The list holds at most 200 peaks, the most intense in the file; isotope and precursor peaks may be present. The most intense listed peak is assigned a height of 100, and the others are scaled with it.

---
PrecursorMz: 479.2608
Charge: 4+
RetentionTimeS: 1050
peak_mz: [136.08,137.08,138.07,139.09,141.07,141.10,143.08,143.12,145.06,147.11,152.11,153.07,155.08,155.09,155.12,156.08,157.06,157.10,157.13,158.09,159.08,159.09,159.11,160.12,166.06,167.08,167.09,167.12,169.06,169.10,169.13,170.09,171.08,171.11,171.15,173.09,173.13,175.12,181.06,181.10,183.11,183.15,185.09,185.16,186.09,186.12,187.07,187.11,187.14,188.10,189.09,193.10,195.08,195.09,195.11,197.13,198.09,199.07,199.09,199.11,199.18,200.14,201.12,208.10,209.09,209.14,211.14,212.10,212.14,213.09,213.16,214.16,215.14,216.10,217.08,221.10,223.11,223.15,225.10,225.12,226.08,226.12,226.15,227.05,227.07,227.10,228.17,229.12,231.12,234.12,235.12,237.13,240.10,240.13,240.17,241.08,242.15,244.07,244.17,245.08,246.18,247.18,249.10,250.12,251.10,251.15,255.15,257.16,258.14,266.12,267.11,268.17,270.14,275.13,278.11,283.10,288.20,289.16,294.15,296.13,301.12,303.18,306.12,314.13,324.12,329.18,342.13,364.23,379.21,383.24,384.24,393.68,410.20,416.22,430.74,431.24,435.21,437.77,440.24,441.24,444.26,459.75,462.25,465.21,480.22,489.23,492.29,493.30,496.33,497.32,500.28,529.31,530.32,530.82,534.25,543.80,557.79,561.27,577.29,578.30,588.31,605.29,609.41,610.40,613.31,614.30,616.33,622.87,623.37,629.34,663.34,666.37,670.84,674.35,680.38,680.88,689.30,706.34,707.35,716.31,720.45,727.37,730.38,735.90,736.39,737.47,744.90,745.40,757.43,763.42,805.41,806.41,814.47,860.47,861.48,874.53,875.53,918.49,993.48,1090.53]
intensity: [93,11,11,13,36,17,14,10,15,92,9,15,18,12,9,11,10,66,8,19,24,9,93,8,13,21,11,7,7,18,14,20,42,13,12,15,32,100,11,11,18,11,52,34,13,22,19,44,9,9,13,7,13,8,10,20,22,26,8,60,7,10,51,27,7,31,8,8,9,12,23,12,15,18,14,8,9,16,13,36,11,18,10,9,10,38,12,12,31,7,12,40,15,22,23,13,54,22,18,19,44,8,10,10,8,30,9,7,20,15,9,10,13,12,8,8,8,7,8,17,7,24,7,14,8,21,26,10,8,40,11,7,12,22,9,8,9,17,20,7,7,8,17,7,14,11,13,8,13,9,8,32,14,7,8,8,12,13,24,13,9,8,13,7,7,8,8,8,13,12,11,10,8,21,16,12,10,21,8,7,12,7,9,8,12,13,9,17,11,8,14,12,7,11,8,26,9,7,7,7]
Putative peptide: LQSPEDGQGKHQIIHVK [99%]
Mods: none | Elemental formula: C83H136N26O26 | Calculated mass: 1913.0119 Da | Mass error: +1.1 ppm | Cleavages seen: 13 of 16 | Neutral mass: 1913.014 Da | Order not fixed by the main ion series: L1-Q2, G7-Q8, G9-K10
Peak assignments: 147.11 (y(1)), 214.16 (a(2)), 225.12 (b(2)-NH3), 228.17 (y(2)-H2O), 242.15 (b(2)), 246.18 (y(2)), 247.18 (y(2) isotope), 329.18 (b(3)), 383.24 (y(3)), 384.24 (y(3) isotope), 437.77 (y(7)++), 496.33 (y(4)), 530.32 (y(9)++), 530.82 (y(9)++ isotope), 609.41 (y(5)), 622.87 (y(11)++), 680.38 (y(12)++), 680.88 (y(12)++ isotope), 720.45 (y(6)-NH3), 735.90 (y(13)-H2O++), 736.39 (y(13)-NH3++), 737.47 (y(6)), 744.90 (y(13)++), 874.53 (y(7))

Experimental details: Peptides were produced with trypsin as the protease. These are HCD spectra.